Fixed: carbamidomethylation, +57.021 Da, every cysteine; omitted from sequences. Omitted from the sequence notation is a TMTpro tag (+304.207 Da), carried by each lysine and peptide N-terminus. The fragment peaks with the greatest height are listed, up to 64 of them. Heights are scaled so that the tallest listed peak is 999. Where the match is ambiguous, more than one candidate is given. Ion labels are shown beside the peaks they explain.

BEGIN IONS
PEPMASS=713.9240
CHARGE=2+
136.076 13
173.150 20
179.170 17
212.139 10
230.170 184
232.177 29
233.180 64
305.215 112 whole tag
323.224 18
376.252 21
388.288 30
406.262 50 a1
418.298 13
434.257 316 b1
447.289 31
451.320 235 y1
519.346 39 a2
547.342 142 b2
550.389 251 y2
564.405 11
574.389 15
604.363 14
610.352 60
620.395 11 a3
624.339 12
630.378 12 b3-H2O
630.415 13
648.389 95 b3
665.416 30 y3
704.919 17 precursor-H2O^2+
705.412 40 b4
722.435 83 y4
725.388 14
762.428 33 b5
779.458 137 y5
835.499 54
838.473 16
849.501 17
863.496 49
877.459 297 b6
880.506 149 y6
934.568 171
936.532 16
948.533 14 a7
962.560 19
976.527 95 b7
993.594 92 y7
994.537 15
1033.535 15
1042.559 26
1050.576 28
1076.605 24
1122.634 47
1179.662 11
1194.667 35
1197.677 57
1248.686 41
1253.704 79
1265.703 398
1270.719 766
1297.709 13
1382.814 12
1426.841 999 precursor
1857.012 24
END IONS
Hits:
1. EITGGDVK (confidence 99%)
Chemical formula: C50[13C]14H109N11[15N]4O20 | Monoisotopic mass: 1425.8324 Da | Precursor error: +0.7 ppm | Share of listed intensity explained: 56% | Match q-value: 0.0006 | From protein: Xin actin-binding repeat-containing protein 2 (XIRP2, A0A9F2R0K0) | Order taken from the database: none

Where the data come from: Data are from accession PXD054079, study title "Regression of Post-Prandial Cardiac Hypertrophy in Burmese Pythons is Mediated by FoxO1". Origin (species): Python bivittatus. Recorded for this sample: material: heart ventricle tissue; mixed: pooled feeding timepoints (TMT multiplex). Digest: trypsin. Run on Q Exactive HF-X. Processing: isotope clusters collapsed and converted to charge 1; other peaks left as measured.